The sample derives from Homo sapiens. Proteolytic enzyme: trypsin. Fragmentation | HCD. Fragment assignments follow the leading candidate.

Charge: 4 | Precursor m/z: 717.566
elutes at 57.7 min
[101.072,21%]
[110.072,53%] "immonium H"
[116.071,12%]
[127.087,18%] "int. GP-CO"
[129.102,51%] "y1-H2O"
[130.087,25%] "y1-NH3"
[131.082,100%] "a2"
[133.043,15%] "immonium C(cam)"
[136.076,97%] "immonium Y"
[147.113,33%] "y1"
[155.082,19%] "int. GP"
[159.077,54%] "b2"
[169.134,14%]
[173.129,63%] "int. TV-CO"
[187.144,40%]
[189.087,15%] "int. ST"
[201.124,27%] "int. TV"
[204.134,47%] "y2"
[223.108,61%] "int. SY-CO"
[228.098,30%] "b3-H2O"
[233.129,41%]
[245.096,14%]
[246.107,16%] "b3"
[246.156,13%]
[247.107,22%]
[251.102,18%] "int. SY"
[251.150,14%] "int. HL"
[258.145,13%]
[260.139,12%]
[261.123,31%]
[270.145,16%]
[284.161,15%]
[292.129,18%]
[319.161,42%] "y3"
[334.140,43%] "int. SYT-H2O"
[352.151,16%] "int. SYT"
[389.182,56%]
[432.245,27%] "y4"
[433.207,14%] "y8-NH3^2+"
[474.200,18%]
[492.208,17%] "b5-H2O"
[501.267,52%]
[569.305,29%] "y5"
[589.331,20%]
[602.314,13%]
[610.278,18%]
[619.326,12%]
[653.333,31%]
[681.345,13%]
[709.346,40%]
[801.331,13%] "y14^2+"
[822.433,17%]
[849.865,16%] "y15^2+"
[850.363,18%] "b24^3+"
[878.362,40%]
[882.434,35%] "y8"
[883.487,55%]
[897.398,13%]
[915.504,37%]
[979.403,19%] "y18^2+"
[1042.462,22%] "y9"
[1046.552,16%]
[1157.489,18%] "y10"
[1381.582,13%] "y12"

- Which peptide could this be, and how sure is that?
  {"SASYTVSTISDGPGYSHDC(+57.02)PSEHLN(+0.98)GK": "confident"}

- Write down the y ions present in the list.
  y1, y2, y3, y4, y5, y8, y9, y10, y12, y14, y15 and y18.

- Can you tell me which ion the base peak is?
  m/z 131.082 = a2; the first 2 residues (SA), charge 1+, minus CO.

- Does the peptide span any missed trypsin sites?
  No missed cleavages.